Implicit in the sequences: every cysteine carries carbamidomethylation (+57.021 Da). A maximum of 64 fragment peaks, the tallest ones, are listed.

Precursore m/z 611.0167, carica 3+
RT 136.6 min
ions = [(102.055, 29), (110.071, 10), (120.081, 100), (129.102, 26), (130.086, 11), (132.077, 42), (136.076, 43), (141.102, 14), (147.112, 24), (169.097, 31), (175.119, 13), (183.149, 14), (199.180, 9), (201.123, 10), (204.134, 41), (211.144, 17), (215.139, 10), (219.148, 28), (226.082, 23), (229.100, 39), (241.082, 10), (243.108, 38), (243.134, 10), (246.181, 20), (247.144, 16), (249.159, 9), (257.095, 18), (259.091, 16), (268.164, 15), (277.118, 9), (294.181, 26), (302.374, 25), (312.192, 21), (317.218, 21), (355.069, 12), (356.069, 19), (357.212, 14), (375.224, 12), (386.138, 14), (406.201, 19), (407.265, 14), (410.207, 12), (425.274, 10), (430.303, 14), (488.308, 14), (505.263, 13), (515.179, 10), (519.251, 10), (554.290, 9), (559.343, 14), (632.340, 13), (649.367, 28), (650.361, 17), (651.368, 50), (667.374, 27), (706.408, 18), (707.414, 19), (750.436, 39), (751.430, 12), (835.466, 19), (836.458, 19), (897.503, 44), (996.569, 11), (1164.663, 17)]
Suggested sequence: NQPLTLPAVFVYIEVK
Chance of being right: 99%
Mods: none; Chemical formula: C88H139N19O23; Theoretical neutral mass: 1830.0291 Da; Error: -0.5 ppm; Intensity explained: 68%; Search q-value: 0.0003; Observed mass: 1830.028 Da; Order taken from the database: N1-Q2, P3-T5, P7-A8
Annotated peaks: 102.055: E immonium, 120.081: F immonium, 129.102: y1-H2O, 130.086: y1-NH3, 136.076: Y immonium, 141.102: PA-CO internal, 147.112: y1, 169.097: PA internal, 183.149: PL-CO internal, 211.144: PL internal, 215.139: LT internal, 219.148: VF-CO internal, 226.082: b2-NH3, 243.108: b2, 243.134: IE internal, 246.181: y2, 247.144: VF internal, 268.164: PAV internal, 294.181: PLT-H2O internal, 312.192: PLT internal, 357.212: y3-H2O, 375.224: y3, 406.201: YIE internal, 410.207: FVY internal, 425.274: PLTL internal, 488.308: y4, 505.263: VYIE internal, 554.290: b5, 649.367: b6-H2O, 650.361: b6-H2O+i, 651.368: y5, 667.374: b6, 750.436: y6, 751.430: y6+i, 835.466: b8, 836.458: b8+i, 897.503: y7, 996.569: y8, 1164.663: y10

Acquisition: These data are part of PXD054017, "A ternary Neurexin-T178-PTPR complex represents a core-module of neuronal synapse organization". Species listed for the study: Mus musculus and Rattus norvegicus. Recorded for this sample: material: brain membrane fraction; treatment: none (input membranes); method: Q Exactive HF-X, HCD top25. Protease used: trypsin. Note that fragmentation was by HCD.